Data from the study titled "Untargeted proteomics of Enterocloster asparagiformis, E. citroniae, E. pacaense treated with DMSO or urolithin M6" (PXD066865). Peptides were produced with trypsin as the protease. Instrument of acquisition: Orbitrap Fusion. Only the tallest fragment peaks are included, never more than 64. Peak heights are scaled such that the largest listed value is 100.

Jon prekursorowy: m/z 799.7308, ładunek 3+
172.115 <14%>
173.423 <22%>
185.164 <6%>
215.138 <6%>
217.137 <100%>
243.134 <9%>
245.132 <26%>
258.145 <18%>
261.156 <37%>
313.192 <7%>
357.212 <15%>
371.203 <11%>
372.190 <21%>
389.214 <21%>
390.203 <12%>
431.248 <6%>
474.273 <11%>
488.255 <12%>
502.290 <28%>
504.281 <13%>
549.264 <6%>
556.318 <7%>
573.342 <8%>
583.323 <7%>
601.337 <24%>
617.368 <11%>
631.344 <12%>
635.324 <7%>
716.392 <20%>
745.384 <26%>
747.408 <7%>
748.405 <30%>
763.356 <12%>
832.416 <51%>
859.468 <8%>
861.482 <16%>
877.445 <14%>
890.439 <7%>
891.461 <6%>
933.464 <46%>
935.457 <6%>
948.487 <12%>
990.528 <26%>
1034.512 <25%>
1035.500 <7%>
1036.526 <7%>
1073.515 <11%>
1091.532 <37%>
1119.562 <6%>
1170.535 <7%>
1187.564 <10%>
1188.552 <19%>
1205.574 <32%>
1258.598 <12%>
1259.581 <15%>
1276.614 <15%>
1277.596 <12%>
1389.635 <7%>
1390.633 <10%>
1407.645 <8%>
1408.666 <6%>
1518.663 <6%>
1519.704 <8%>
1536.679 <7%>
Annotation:
* 261.156 = y2
* 389.214 = y3
* 631.344 = y5
* 745.384 = y6
* 832.416 = y7
* 933.464 = y8
* 1034.512 = y9
* 1091.532 = y10
* 1205.574 = y11
* 1276.614 = y12
* 1407.645 = y13
* 245.132 = b2
* 601.337 = b6
* 748.405 = b7
* 861.482 = b8
* 990.528 = b9
* 371.203 = y3-H2O
* 372.190 = y3-NH3
* 1073.515 = y10-H2O
* 1187.564 = y11-H2O
* 1188.552 = y11-NH3
* 1258.598 = y12-H2O
* 1259.581 = y12-NH3
* 1389.635 = y13-H2O
* 1390.633 = y13-NH3
* 583.323 = b6-H2O
* 217.137 = a2
* 573.342 = a6
* 215.138 = int LE-CO
* 243.134 = int LE
* 258.145 = int ISG
* 357.212 = int SGLV
* 390.203 = int FLE
Candidate peptides:
  MISGLVFLEMANGTTSNEIQNK | 0.98
Calculated mass: 2396.1716 Da
Error: -0.4 ppm
Matched intensity: 70%
Protein match: Cell wall-binding repeat protein (CLOSTASPAR_06705, C0DBP8)
Protein's organism: [Clostridium] asparagiforme
Residues whose order the peaks leave open: M1-I2, S3-V6, E18-I19, N21-K22